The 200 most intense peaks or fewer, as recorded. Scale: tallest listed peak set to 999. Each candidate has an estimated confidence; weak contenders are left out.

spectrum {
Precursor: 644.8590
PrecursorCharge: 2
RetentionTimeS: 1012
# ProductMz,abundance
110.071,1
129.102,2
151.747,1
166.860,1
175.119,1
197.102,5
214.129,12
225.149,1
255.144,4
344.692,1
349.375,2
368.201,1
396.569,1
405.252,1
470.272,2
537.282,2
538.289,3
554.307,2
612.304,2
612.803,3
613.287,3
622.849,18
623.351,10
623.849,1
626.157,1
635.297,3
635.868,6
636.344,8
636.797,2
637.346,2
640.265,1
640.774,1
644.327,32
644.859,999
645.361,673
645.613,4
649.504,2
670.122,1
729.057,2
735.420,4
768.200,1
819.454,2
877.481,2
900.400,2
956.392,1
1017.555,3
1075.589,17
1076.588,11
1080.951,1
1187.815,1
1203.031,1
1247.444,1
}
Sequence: GRPTAAPPAPTPR
Reliability: 0.99
Monoisotopic mass: 1287.7048 Da
Mass error: -1.0 ppm
Observed mass: 1287.703 Da
Fragment ions: 175.119 [y(1)] | 197.102 [b(2)-NH3] | 214.129 [b(2)] | 255.144 [y(2)-NH3] | 470.272 [y(4)] | 537.282 [b(6)-NH3] | 538.289 [y(11) 2+] | 554.307 [b(6)] | 636.344 [parent-NH3 2+] | 644.859 [parent 2+] | 645.361 [parent 2+ M+1] | 735.420 [y(7)] | 819.454 [b(9)] | 877.481 [y(9)] | 1017.555 [b(11)] | 1075.589 [y(11)] | 1076.588 [y(11) M+1]

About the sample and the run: Conditions of this sample: run type: standard. Fragmentation | HCD. The peptides are synthetic standards.